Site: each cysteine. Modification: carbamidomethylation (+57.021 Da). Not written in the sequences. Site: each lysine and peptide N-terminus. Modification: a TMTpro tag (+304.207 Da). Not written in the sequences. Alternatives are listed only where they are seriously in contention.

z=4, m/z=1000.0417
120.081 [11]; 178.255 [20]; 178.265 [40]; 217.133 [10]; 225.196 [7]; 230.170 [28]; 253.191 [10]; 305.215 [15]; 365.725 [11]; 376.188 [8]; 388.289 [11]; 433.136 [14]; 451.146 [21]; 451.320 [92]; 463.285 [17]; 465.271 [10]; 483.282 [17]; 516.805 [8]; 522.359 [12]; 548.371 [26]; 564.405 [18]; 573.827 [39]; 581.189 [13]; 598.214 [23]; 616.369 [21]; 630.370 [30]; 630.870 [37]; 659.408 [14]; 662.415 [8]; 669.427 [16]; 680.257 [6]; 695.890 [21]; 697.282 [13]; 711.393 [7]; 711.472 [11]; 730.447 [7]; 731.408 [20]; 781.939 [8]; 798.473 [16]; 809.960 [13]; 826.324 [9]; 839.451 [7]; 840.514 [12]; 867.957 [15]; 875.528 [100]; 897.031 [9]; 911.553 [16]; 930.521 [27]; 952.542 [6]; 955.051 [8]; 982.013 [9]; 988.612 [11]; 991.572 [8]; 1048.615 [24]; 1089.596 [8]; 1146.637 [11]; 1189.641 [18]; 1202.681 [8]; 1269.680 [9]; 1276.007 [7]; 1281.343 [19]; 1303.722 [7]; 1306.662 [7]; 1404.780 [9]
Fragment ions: 451.320 -> y1, 564.405 -> y2, 711.472 -> y3, 840.514 -> y4, 1189.641 -> y7, 516.805 -> b6^2, 1146.637 -> b7, 573.827 -> b7^2, 630.370 -> b8^2, 695.890 -> b9^2, 731.408 -> b10^2, 781.939 -> b11^2, 867.957 -> b13^2, 982.013 -> b15^2, 120.081 -> immonium F, 305.215 -> tag ion, 630.870 -> b8^2 iso1
Candidates, best first:
1. VREITENLMATGDLDQDGKISFDEFIK: 99%
PTMs: only the fixed ones; Calculated mass: 3996.1336 Da; Precursor error: +1.0 ppm; Matched intensity: 34%; Bond coverage: 13 of 26; Neutral mass: 3996.138 Da; Residues the ladder does not order: V1-E6, G12-D13, L14-D15, Q16-I20, S21-D23

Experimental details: Sample organism: Mus musculus. The protease here was trypsin. Recorded with HCD fragmentation (instrument: Orbitrap Fusion Lumos).